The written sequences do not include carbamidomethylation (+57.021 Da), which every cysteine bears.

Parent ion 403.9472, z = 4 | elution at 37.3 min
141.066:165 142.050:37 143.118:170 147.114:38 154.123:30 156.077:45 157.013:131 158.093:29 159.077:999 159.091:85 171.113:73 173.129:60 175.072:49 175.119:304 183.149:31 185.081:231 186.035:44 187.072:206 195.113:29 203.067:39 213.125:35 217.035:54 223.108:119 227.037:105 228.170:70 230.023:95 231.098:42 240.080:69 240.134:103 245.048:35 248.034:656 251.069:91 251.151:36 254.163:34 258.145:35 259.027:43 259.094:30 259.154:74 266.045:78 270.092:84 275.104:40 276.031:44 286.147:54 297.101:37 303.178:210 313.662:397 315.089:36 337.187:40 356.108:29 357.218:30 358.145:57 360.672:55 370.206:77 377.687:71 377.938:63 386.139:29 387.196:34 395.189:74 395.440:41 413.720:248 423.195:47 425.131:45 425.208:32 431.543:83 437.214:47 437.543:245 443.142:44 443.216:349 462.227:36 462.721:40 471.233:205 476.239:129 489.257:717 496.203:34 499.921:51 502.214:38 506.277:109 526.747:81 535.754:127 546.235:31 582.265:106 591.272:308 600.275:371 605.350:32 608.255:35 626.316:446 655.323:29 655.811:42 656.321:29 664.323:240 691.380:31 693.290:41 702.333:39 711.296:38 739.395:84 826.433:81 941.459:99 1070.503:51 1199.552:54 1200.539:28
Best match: DAVKEEDSLHWQR (secure)
Modifications: none; Chemical formula: C69H105N21O24; Mass error: -2.7 ppm; Matched intensity: 63%; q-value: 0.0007; Source protein: Pregnancy zone protein (Pzp, Q61838); Position in protein: 1185-1197; Precursor neutral mass: 1611.760 Da; Residues whose order the peaks leave open: none
Fragment ions: y1+ = 175.119, y2+ = 303.178, y3+ = 489.257, y4+ = 626.316, y4++ = 313.662, y5+ = 739.395, y5++ = 370.206, y6+ = 826.433, y6++ = 413.720, y7+ = 941.459, y7++ = 471.233, y8+ = 1070.503, y8++ = 535.754, y9+ = 1199.552, y9++ = 600.275, y10++ = 664.323, y10+++ = 443.216, y11+++ = 476.239, y12+++ = 499.921, b2+ = 187.072, b11++ = 655.811, b11+++ = 437.543, y1-NH3+ = 158.093, y7-H2O++ = 462.227, y7-NH3++ = 462.721, y8-H2O++ = 526.747, y9-H2O++ = 591.272, y10-H2O++ = 655.323, a2+ = 159.077, a3+ = 258.145, int. AV-CO = 143.118, int. AV = 171.113, int. DS-CO = 175.072, int. DS = 203.067, int. VK = 228.170, int. EE-CO = 231.098, int. LH = 251.151, int. EE = 259.094, int. KEED = 502.214, imm(W) = 159.091

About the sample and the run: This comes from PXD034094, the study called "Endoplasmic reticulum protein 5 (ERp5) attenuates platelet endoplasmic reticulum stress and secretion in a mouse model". The sample analysed here came from Mus musculus. Sample details: genotype: wild type; material: platelet releasate; treatment: thrombin 0.5 U/ml; time: 5 min; sex: male. Proteins were subjected to digestion with trypsin. Run on Q Exactive HF, fragmented with HCD.